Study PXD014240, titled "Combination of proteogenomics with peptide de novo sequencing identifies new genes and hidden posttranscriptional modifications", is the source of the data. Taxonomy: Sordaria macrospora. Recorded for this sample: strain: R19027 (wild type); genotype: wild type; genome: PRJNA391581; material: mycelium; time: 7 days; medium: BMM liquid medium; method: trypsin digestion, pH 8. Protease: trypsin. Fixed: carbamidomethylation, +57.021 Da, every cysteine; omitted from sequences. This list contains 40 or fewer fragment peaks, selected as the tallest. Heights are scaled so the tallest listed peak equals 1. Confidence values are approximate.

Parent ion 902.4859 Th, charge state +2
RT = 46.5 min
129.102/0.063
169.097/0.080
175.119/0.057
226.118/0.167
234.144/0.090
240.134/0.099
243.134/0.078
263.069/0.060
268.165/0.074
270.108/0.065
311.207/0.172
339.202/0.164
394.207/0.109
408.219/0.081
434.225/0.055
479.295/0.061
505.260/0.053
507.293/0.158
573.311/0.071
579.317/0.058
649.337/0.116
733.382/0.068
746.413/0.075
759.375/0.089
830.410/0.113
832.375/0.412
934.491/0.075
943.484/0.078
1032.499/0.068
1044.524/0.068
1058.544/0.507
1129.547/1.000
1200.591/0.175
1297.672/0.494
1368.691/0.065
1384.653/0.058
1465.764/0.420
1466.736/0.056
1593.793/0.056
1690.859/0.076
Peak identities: y2 = 234.144, y4 = 434.225, y5 = 505.260, y12 = 1058.544, y15 = 1297.672, y15^2+ = 649.337, y16 = 1368.691, y17 = 1465.764, y17^2+ = 733.382, y19 = 1593.793, y20 = 1690.859, b3 = 268.165, b4 = 339.202, b6 = 507.293, b9 = 746.413, y1-H2O = 129.102, y11-H2O = 943.484, a4 = 311.207, a6 = 479.295, internal-AP = 169.097, internal-PGA = 226.118, internal-APA = 240.134, internal-PGAPA = 394.207
Suggested sequence: LPGAPAPAAPTAAAAAAAESK - confident, 99%
PTMs: none; Chemical formula: C79H130N22O26; Precursor error: +2.5 ppm; Backbone bonds with an ion: 10 of 20; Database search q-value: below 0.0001; Protein: Uncharacterized protein (SMACR_04572, A0A8S9A1E0); Location: 93-113; Taxon: Sordaria macrospora; Neutral mass: 1802.957 Da; Stretches of unproven order: P7-A9, P10-A16, A18-E19, S20-K21